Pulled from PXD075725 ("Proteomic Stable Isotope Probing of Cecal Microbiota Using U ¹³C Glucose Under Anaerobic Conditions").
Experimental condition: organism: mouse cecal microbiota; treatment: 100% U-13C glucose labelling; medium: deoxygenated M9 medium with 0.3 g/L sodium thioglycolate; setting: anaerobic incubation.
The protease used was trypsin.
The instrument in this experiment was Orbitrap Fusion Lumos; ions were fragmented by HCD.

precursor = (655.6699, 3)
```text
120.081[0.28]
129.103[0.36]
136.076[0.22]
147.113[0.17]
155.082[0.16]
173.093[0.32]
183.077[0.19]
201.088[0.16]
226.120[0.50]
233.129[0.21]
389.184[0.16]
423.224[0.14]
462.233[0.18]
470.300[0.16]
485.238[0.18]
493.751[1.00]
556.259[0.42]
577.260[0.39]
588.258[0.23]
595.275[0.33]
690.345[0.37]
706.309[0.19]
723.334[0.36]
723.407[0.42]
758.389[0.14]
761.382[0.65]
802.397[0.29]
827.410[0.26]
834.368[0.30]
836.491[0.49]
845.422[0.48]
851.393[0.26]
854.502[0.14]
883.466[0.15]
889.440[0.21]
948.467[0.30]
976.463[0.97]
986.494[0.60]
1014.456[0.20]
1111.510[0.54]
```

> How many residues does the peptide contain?
17 residues long.

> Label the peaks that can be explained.
y9 1111.510, b8-H2O 836.491, b7-H2O 723.407, y9²⁺ 556.259, y5-H2O 577.260, y6 723.334, y1-H2O 129.103, y5 595.275, a2 173.093, y7-NH3 834.368, imm(F) 120.081, y7 851.393, imm(Y) 136.076, y8 1014.456, y6-NH3 706.309, b2-H2O 183.077, y1 147.113, internal PYQ 389.184, internal LDKI 470.300, b2 201.088, b8 854.502, y3 423.224

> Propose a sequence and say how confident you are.
EAALDKILPYQQGDFEK
Certainty: 0.99

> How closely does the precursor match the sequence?
Theoretical m/z = 655.6703, thus error = -0.6 ppm.

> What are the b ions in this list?
b2 and b8.